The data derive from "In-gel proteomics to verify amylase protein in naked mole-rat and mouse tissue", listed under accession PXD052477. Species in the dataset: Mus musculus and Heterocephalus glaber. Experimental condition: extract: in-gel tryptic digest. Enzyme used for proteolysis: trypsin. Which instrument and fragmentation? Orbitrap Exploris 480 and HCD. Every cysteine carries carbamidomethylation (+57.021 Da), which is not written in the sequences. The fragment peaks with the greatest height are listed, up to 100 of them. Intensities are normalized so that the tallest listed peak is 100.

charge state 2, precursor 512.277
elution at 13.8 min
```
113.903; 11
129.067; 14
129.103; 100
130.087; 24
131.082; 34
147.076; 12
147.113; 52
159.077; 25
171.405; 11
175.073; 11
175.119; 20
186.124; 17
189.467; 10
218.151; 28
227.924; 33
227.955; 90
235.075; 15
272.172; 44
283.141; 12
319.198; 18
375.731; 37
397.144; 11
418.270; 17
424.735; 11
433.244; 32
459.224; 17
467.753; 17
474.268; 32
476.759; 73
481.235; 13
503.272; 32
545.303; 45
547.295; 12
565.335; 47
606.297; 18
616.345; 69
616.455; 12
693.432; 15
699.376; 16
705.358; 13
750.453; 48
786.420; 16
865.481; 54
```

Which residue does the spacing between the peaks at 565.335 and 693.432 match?
Peak-to-peak difference 128.097; matches lysine (K), residue mass 128.095.

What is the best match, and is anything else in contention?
{"ASN(deam)GKFVTAK": 0.99}

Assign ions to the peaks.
[(129.103, "y1-H2O"), (130.087, "y1-NH3"), (131.082, "a2"), (147.113, "y1"), (159.077, "b2"), (186.124, "internal GK"), (218.151, "y2"), (319.198, "y3"), (375.731, "y7++"), (418.270, "y4"), (424.735, "y8-NH3++"), (433.244, "y8++"), (459.224, "b5"), (467.753, "y9-H2O++"), (476.759, "y9++"), (503.272, "precursor-H2O++"), (565.335, "y5"), (606.297, "b6"), (693.432, "y6"), (705.358, "b7"), (750.453, "y7"), (865.481, "y8")]